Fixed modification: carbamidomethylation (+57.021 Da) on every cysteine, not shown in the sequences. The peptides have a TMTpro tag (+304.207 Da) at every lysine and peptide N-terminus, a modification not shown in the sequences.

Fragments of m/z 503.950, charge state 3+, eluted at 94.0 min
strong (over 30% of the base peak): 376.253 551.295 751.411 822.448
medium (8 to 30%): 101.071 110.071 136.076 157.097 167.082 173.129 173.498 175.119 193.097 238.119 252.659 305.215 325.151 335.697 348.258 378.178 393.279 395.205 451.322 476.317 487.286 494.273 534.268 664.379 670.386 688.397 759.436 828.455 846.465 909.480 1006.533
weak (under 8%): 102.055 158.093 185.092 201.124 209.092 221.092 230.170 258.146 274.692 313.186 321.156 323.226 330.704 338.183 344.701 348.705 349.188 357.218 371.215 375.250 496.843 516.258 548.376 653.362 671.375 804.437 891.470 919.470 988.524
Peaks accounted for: 175.119 -> y1; 338.183 -> y2; 395.205 -> y3; 494.273 -> y4; 551.295 -> y5; 664.379 -> y6; 751.411 -> y7; 822.448 -> y8; 909.480 -> y9; 1006.533 -> y10; 376.253 -> b1; 688.397 -> b4; 759.436 -> b5; 846.465 -> b6; 158.093 -> y1-17; 321.156 -> y2-17; 378.178 -> y3-17; 534.268 -> y5-17; 804.437 -> y8-18; 891.470 -> y9-18; 988.524 -> y10-18; 487.286 -> b2-17; 670.386 -> b4-18; 671.375 -> b4-17; 828.455 -> b6-18; 348.258 -> a1; 476.317 -> a2; 157.097 -> GV internal; 167.082 -> PS-18 internal; 173.129 -> SL-28 internal; 185.092 -> PS internal; 193.097 -> GY-28 internal; 201.124 -> SL internal; 221.092 -> GY internal; 258.146 -> SLG internal; 101.071 -> Q immonium; 136.076 -> Y immonium; 305.215 -> intact tag
Sequence: AQPSASLGVGYR
Confidence: 0.99
Modifications: only the fixed ones; Molecular formula: C60[13C]7H109N17[15N]2O20; Calculated monoisotopic mass: 1508.8272 Da; Neutral mass: 1508.828 Da

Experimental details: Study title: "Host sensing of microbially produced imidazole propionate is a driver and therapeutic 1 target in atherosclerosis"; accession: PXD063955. Derived from Mus musculus. The protease used was trypsin. Fragmentation was carried out by HCD, with Orbitrap Fusion as the instrument.